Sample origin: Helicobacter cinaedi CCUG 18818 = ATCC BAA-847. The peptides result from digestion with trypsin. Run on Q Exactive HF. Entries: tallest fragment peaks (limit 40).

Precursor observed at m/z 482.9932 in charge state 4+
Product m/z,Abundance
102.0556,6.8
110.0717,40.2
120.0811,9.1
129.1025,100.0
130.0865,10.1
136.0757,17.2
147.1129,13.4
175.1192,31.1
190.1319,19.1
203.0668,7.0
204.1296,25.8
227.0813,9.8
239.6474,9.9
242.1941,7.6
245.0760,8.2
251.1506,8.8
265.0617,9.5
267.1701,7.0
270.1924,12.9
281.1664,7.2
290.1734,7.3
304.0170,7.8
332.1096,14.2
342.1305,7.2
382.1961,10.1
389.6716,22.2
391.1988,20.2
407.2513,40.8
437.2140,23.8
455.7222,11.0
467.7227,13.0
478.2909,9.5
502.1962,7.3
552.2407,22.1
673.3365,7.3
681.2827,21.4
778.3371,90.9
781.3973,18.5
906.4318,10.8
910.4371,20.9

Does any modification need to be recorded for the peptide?
The answer is no.

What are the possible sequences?
* RIHATSDELKPEDFDR [confident]

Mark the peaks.
102.0556 (Imm-E), 110.0717 (Imm-H), 120.0811 (Imm-F), 175.1192 (y1), 203.0668 (internal SD), 204.1296 (b3++), 239.6474 (b4++), 242.1941 (a2), 245.0760 (internal DE), 251.1506 (internal IH), 270.1924 (b2), 281.1664 (b5-H2O++), 290.1734 (b5++), 332.1096 (internal SDE), 342.1305 (internal PED), 382.1961 (b7-H2O++), 389.6716 (y6++), 391.1988 (b7++), 407.2513 (b3), 437.2140 (y3), 455.7222 (b8++), 478.2909 (b4), 552.2407 (y4), 681.2827 (y5), 778.3371 (y6), 781.3973 (b7), 906.4318 (y7), 910.4371 (b8)

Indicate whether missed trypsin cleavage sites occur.
1 missed, following R1.

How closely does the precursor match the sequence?
Error +2.5 ppm vs. calculated m/z 482.9920.